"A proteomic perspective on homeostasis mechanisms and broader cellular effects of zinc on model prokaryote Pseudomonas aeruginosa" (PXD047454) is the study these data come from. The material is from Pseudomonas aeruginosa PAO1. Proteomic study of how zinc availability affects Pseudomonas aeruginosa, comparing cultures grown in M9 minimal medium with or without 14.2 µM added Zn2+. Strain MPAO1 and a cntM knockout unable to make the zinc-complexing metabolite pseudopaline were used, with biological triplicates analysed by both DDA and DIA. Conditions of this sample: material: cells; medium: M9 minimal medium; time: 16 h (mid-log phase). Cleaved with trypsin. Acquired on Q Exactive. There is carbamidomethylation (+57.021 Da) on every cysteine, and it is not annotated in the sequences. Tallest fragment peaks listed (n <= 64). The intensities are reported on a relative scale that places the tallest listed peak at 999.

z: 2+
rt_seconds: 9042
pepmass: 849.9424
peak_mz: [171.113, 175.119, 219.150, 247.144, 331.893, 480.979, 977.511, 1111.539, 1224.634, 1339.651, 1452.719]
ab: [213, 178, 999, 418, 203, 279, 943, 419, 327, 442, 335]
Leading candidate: FVLDLNSTTYQIER (very likely)
Share of listed intensity explained: 52% | Cleavages seen: 4 of 13 | Neutral mass: 1697.870 Da
Fragment annotation:
175.119,y1
219.150,a2
247.144,b2
1111.539,y9
1339.651,y11